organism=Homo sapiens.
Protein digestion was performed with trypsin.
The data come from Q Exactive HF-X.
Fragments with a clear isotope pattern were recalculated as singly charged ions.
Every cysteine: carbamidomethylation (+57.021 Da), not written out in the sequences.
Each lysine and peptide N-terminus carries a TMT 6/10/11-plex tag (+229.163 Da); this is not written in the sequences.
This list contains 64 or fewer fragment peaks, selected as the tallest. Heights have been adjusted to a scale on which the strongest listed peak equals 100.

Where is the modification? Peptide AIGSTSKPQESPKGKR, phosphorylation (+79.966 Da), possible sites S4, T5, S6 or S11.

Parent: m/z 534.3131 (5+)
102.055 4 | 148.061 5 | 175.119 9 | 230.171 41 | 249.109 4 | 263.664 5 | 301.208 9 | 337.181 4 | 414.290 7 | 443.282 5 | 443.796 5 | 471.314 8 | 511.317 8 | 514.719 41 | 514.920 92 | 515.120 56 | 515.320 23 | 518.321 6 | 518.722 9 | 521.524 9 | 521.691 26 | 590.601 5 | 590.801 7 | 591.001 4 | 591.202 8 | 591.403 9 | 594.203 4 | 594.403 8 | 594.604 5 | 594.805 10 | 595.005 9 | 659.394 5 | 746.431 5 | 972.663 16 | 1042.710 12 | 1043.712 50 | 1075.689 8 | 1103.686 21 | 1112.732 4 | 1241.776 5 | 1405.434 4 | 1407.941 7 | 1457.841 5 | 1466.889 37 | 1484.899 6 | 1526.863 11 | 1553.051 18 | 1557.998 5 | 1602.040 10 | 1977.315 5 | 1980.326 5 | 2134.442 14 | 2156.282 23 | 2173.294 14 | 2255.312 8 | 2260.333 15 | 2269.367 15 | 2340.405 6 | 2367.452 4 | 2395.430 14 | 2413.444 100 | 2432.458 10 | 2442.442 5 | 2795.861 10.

Position of the modification: S11. Written out: AIGSTSKPQES[Phospho]PKGKR. The fragment evidence, b6+ at 746.431, b7+ at 1103.686 and b10+ at 1457.841, agrees with S11 but not with S6. Supporting ion data: b5+ at 659.394, b6+ at 746.431 and b7+ at 1103.686. Fit: S11, not T5. ion(s): b5+ at 659.394, b6+ at 746.431 and b7+ at 1103.686 | fits: S11 | does not fit: S4.

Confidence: 99%
What each peak is: {"parent-H3PO4^5 isotope": 514.920, "parent-H3PO4^5 2nd isotope": 515.120, "y5+": 1043.712, "parent-H3PO4^5": 514.719, "whole tag": 230.171, "y9-H3PO4+": 1466.889, "y14-H3PO4+": 2156.282, "parent-H3PO4^5 3rd isotope": 515.320, "b7+": 1103.686, "y15-H3PO4+": 2269.367, "b11-H3PO4+": 1526.863, "y1+": 175.119, "b1+": 301.208, "a7+": 1075.689, "b3+": 471.314, "b2+": 414.290, "y7-H3PO4+": 1241.776, "b6+": 746.431, "b5+": 659.394, "b10+": 1457.841, "y6-H3PO4+": 1112.732, "imm(E)": 102.055}